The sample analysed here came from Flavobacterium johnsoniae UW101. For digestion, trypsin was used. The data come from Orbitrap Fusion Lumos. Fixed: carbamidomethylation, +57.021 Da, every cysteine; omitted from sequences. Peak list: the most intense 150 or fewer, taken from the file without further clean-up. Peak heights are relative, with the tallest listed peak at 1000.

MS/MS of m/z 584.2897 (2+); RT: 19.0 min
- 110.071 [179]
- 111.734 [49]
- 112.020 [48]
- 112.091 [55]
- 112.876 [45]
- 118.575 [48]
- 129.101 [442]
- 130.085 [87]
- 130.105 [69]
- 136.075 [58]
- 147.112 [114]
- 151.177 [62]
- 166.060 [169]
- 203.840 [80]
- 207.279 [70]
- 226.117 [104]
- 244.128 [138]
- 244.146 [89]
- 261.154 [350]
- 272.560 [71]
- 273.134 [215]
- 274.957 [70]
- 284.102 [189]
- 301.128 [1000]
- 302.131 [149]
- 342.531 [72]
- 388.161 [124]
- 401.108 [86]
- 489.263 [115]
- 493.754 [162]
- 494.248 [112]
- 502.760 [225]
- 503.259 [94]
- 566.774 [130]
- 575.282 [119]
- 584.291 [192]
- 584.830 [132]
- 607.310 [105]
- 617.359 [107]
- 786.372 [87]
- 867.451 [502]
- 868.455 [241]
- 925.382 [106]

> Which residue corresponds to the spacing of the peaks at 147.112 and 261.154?
The step is 114.042; asparagine (N) has residue mass 114.043 and matches it.

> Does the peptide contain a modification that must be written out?
No, there is none to report.

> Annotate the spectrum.
147.11 y1, 261.15 y2, 489.26 y4, 617.36 y5, 867.45 y7, 502.76 y8^2, 301.13 b2, 388.16 b3, 129.10 y1-18, 130.09 y1-17, 244.13 y2-17, 493.75 y8-18^2, 494.25 y8-17^2, 273.13 a2, 575.28 prec-18^2, 584.29 prec^2, 110.07 immonium H, 136.08 immonium Y, 130.11 y1-18 M+1, 302.13 b2 M+1, 503.26 y8^2 M+1, 868.46 y7 M+1

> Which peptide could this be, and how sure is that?
YHSYKLDNK
ID confidence: very strong, 99%

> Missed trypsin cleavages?
Yes, 1: after K5.

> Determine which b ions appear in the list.
b2 and b3.